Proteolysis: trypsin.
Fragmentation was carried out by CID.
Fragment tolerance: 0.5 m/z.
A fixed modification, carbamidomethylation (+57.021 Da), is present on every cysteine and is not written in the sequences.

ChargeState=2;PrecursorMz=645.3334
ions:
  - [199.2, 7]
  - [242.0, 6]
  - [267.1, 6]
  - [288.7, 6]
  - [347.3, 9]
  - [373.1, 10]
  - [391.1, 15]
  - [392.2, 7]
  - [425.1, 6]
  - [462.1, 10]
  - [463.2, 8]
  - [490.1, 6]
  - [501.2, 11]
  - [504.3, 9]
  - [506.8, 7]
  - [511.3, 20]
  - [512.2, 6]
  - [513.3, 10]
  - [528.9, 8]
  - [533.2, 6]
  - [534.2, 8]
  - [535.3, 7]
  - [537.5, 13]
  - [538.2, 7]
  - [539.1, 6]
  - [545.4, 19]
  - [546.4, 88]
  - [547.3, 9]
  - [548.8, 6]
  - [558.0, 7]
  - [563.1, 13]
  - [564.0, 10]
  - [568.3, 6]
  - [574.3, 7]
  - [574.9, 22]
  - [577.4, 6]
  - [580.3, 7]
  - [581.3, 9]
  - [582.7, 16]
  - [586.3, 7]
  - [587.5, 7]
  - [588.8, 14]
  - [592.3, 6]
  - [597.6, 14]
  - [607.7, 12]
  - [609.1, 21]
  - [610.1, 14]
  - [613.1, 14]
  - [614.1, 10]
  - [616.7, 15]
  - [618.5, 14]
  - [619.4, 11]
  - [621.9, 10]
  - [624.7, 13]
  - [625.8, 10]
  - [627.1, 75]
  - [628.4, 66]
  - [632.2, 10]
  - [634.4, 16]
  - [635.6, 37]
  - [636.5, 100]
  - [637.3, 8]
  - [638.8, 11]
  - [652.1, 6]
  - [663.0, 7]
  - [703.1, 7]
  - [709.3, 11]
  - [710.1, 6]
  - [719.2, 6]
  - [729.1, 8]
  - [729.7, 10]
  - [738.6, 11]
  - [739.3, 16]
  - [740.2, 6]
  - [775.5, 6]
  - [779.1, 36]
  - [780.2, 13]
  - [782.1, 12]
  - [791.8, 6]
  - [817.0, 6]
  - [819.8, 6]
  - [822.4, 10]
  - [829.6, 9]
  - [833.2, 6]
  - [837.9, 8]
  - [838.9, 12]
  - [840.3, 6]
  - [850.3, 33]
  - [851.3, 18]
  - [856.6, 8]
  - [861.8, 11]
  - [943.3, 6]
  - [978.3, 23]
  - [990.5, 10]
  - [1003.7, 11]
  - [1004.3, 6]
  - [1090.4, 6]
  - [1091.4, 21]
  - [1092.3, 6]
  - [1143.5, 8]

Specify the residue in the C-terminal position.
It is lysine (K).

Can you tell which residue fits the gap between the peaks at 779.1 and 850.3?
It works out to 71.2, which fits alanine (A) (residue mass 71.0).

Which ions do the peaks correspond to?
563.1 y5, 779.1 y7 +SE, 850.3 y8 +A, 978.3 y9 +Q, 1091.4 y10 +I, 546.4 y10²⁺, 199.2 b2 +VV, 511.3 b5 +IQA, 943.3 b9, 1143.5 b11 +AE, 833.2 y8-NH3, 580.3 b6-H2O, 581.3 b6-NH3, 709.3 b7-H2O, 636.5 parent-H2O²⁺, 512.2 b5 M+1, 780.2 y7 M+1, 851.3 y8 M+1, 1092.3 y10 M+1

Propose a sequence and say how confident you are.
VVIQASESEAEK
Estimated confidence: 99%

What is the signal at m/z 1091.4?
m/z 1091.4 is assigned as y10, that is, the last 10 residues (IQASESEAEK), charge 1+.

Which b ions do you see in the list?
b2, b5, b9 and b11.